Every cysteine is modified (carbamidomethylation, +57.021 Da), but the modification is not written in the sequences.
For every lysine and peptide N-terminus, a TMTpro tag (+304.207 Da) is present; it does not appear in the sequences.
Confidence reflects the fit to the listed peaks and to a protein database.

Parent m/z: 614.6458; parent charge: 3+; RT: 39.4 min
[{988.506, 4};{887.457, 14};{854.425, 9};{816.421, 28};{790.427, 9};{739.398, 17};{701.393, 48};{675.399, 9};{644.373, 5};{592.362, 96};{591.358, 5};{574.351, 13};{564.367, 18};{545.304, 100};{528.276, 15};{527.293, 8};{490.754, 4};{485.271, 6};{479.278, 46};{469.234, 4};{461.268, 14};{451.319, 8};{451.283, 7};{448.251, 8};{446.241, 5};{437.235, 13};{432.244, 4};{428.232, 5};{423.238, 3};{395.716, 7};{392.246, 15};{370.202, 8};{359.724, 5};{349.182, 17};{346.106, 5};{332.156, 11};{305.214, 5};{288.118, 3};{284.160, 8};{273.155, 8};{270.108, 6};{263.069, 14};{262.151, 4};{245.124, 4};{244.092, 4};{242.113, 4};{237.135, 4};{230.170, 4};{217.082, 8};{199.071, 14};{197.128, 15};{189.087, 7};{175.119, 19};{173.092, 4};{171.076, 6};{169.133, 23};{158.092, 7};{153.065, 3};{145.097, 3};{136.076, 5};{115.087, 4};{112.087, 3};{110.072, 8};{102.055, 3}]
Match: SSLM[+15.9949]DTADGVPVSSR
Assignment confidence: very high, 99%
PTMs: oxidation on M4
Formula: C69[13C]7H129N19[15N]2O29S
Matched intensity: 85%
Backbone bonds with an ion: 14 of 14
Species: Homo sapiens
Observed mass: 1840.916 Da
Residues the ladder does not order: none
Marked peaks: 112.087 -> imm(R-17), 145.097 -> internal-TA-28, 158.092 -> y1-17, 169.133 -> internal-VP-28, 173.092 -> internal-TA, 175.119 -> y1, 189.087 -> internal-DT-28, 197.128 -> internal-VP, 199.071 -> internal-DT-18, 217.082 -> internal-DT, 244.092 -> internal-ADG, 245.124 -> y2-17, 262.151 -> y2, 263.069 -> internal-M[+15.9949]D, 270.108 -> internal-DTA-18, 273.155 -> y5^2+, 284.160 -> internal-PVS, 288.118 -> internal-DTA, 305.214 -> tag ion, 332.156 -> y3-17, 349.182 -> y3, 392.246 -> b1, 448.251 -> y4, 451.283 -> a2, 461.268 -> b2-18, 479.278 -> b2, 527.293 -> y5-18, 528.276 -> y5-17, 545.304 -> y5, 564.367 -> a3, 574.351 -> b3-18, 592.362 -> b3, 644.373 -> y6, 675.399 -> b4-64, 701.393 -> y7, 739.398 -> b4, 790.427 -> b5-64, 816.421 -> y8, 854.425 -> b5, 887.457 -> y9, 988.506 -> y10

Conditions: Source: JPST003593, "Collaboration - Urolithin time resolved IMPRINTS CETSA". The sample was obtained from Homo sapiens. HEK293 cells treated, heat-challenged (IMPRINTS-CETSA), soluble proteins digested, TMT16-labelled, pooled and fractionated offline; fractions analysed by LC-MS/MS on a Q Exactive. Recorded for this sample: strain: HEK293; material: cells; fraction: 2. Digestion protease: trypsin. Data were collected with HCD fragmentation on Q Exactive.